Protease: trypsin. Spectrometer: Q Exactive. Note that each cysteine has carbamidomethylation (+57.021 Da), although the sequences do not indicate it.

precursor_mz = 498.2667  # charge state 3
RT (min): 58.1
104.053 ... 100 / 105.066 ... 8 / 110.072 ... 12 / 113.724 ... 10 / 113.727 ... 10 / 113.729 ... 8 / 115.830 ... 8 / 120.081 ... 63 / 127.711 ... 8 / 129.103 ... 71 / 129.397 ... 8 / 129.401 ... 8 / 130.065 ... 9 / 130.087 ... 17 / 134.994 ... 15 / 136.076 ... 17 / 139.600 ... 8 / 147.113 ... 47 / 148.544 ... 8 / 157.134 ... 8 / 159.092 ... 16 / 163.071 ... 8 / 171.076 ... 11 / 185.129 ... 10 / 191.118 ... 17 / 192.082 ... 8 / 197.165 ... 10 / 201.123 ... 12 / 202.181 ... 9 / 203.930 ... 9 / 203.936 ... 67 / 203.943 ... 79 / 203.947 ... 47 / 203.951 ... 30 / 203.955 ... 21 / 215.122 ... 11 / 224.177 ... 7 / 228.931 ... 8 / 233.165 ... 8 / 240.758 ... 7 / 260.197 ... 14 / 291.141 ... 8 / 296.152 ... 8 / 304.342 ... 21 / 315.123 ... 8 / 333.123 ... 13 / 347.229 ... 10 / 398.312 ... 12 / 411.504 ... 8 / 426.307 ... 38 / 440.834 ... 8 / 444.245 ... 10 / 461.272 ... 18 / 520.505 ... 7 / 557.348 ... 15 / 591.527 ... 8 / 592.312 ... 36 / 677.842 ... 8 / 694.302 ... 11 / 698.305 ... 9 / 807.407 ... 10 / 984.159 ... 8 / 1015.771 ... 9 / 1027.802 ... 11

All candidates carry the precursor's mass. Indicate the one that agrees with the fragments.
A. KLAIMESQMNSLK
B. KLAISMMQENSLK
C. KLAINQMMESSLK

A.

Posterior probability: 99%
Fragment assignments: 104.053 = imm. M; 129.103 = y1-H2O; 130.087 = y1-NH3; 147.113 = y1; 224.177 = b2-H2O; 260.197 = y2; 333.123 = int. MNS; 347.229 = y3; 398.312 = a4; 426.307 = b4; 444.245 = y4-NH3; 461.272 = y4; 557.348 = b5; 592.312 = y5; 807.407 = y7